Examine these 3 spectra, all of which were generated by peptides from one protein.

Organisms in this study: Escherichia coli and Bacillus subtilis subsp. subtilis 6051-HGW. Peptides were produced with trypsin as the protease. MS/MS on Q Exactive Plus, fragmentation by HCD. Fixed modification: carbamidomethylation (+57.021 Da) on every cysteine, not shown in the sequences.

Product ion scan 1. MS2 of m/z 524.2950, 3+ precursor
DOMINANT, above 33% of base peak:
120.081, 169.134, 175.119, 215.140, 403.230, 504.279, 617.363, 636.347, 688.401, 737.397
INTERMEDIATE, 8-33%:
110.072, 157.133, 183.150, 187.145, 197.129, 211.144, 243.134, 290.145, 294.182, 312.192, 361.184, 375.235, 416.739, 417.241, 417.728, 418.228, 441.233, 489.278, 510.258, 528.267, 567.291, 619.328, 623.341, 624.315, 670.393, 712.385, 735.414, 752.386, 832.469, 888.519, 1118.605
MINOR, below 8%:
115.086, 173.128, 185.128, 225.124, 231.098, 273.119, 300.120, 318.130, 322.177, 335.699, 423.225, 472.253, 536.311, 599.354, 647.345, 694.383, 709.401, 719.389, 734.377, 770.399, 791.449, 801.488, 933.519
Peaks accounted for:
y(1): 175.119
y(2): 290.145
y(3): 403.230
y(4): 504.279
y(5): 617.363
y(6): 688.401
y(7): 801.488
y(8): 888.519
y(10): 1118.605
b(2): 243.134
b(7): 770.399
y(2)-NH3: 273.119
y(5)-H2O: 599.354
y(6)-H2O: 670.393
y(6)-H2O++: 335.699
b(2)-H2O: 225.124
b(3)-H2O: 322.177
b(5)-H2O: 536.311
b(7)-H2O: 752.386
a(2): 215.140
a(3): 312.192
int. LA-CO: 157.133
int. LP-CO: 183.150
int. LA: 185.128
int. LP: 211.144
int. TE: 231.098
int. TES-H2O: 300.120
int. TES: 318.130
int. PLTE: 441.233
int. PLTES: 528.267
Match: ELPLTESLALTIDR, 0.99

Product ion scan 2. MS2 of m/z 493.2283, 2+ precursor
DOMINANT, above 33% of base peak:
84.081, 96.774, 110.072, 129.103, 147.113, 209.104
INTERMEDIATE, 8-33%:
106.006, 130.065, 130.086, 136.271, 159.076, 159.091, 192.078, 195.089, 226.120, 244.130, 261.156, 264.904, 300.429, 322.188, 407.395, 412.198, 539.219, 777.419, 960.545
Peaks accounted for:
y(1): 147.113
y(2): 261.156
b(2): 195.089
b(5): 539.219
y(1)-H2O: 129.103
y(1)-NH3: 130.086
y(2)-NH3: 244.130
K-NH3 immonium: 84.081
H immonium: 110.072
W immonium: 159.091
Match: HGESQWNK, 0.99

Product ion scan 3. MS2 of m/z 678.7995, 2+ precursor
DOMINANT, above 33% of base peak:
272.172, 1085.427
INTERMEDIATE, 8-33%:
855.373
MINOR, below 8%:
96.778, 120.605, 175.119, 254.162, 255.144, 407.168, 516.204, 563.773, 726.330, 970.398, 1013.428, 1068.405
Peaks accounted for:
y(1): 175.119
y(2): 272.172
y(9)++: 563.773
b(4): 516.204
b(8): 970.398
b(9): 1085.427
y(2)-H2O: 254.162
y(2)-NH3: 255.144
b(9)-NH3: 1068.405
int. PGHD: 407.168
Match: DDERYPGHDPR, 0.99

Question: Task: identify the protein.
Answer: 2,3-bisphosphoglycerate-dependent phosphoglycerate mutase (gpmA, P62709, Escherichia coli).

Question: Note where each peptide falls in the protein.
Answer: HGESQWNK (11-18), DDERYPGHDPR (129-139), ELPLTESLALTIDR (147-160).

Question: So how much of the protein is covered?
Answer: Of the 250 residues in the protein, the peptides cover 33, or 13%.